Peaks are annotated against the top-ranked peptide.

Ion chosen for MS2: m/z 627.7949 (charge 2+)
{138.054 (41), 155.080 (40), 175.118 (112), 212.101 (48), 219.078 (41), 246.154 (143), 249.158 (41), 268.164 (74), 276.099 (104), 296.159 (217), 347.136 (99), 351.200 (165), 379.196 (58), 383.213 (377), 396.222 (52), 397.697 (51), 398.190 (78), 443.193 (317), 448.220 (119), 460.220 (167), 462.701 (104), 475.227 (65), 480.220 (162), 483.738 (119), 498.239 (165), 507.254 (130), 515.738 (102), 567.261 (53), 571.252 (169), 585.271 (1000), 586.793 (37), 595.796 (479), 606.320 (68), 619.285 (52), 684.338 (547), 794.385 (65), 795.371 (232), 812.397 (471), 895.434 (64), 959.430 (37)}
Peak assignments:
  175.118 y1 +R
  246.154 y2 +A
  383.213 y3 +H
  498.239 y4 +D
  585.271 y5 +S
  684.338 y6 +V
  812.397 y7 +Q
  959.430 y8 +M(ox)
  480.220 y8^2
  515.738 y9^2 +A
  296.159 b3 +(pyro)-ELA
  443.193 b4 +M(ox)
  571.252 b5 +Q
  567.261 y5-H2O
  794.385 y7-H2O
  795.371 y7-NH3
  397.697 y7-H2O^2
  398.190 y7-NH3^2
  895.434 y8-CH4SO
  448.220 y8-CH4SO^2
  483.738 y9-CH4SO^2
  379.196 b4-CH4SO
  507.254 b5-CH4SO
  606.320 b6-CH4SO
  268.164 a3
  595.796 p-CH4SO^2
  619.285 p-NH3^2
  219.078 AM(ox) internal
  276.099 M(ox)Q internal
  347.136 AM(ox)Q internal
  460.220 LAM(ox)Q internal
Rank 1: (pyro)-ELAM(ox)QVSDHAR (medium, 75%)

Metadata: The protease here was trypsin. The measurements used Orbitrap Fusion Lumos as the mass spectrometer and HCD for fragmentation.